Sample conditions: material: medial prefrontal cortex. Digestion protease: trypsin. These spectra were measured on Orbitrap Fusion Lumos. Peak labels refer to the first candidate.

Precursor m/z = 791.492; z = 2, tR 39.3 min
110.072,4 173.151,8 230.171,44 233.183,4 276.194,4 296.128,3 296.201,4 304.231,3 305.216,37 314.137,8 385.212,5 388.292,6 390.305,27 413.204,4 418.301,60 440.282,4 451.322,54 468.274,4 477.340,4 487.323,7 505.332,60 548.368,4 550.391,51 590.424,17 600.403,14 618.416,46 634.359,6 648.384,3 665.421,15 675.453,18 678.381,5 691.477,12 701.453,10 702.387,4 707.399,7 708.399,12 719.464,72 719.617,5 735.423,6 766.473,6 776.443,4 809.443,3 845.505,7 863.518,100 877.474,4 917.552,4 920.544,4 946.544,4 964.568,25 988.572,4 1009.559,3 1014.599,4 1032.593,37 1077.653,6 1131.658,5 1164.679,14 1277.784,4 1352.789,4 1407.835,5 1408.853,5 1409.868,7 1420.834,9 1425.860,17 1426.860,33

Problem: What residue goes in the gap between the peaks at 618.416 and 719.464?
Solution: For a gap of 101.048, the match is threonine (T), with residue mass 101.048.

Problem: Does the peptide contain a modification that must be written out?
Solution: Yes, list a TMTpro tag on the N-terminus and a TMTpro tag on K9.

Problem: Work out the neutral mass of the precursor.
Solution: Applying (m/z − 1.00728) × 2 yields 1580.969 Da.

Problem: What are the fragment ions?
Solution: 451.322 -> y1 +K(+304.21); 550.391 -> y2 +V; 665.421 -> y3 +D; 766.473 -> y4 +T; 863.518 -> y5 +P; 964.568 -> y6 +T; 1077.653 -> y7 +L; 1164.679 -> y8 +S; 418.301 -> b1 +(+304.21)-L; 505.332 -> b2 +S; 618.416 -> b3 +L; 719.464 -> b4 +T; 1032.593 -> b7 +PTD; 1131.658 -> b8 +V; 648.384 -> y3-NH3; 845.505 -> y5-H2O; 487.323 -> b2-H2O; 600.403 -> b3-H2O; 701.453 -> b4-H2O; 390.305 -> a1; 477.340 -> a2; 590.424 -> a3; 314.137 -> int(PTD); 413.204 -> int(PTDV); 305.216 -> whole tag

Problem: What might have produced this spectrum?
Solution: (+304.21)-LSLTPTDVK(+304.21)
Confidence: 99%
Alternatives: n/a

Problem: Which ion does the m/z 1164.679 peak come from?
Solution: The m/z 1164.679 peak is y8, meaning the last 8 residues (SLTPTDVK), charge 1+.

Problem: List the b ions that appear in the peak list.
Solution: b1, b2, b3, b4, b7 and b8.

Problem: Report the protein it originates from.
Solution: Ataxin-2-like protein (Atxn2l, Q7TQH0), residues 502 to 510.

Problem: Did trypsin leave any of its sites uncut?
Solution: None present.